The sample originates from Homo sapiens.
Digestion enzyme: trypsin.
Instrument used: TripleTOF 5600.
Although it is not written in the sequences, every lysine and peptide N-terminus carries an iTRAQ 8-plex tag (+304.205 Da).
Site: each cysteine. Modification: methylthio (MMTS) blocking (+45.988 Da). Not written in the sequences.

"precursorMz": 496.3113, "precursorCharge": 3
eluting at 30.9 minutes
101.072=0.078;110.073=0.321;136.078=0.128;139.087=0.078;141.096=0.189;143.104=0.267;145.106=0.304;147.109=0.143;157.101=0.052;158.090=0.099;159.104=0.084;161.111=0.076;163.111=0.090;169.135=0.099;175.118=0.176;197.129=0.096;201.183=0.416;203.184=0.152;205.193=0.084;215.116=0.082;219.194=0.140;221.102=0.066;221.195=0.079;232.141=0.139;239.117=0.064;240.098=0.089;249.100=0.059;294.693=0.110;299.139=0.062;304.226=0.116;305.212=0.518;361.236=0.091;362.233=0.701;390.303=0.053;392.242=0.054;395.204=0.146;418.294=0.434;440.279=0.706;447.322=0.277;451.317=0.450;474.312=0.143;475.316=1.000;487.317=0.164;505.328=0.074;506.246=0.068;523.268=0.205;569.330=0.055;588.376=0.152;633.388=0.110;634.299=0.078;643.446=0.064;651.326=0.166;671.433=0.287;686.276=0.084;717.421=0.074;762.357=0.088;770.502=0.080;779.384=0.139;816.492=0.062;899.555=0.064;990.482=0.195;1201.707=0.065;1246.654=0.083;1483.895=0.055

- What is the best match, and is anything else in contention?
  GIPVVEHK
Certainty: 99%

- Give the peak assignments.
  475.32 b2
362.23 b1
305.21 cleaved tag
451.32 y1
110.07 immonium H
671.43 b4
447.32 a2
588.38 y2
294.69 y2²⁺
770.50 b5
717.42 y3
899.56 b6
643.45 a4
816.49 y4

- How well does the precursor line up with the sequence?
  The deviation from the calculated m/z of 496.3116 is -0.5 ppm.

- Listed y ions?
  y1, y2, y3 and y4.

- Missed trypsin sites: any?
  Count: 0.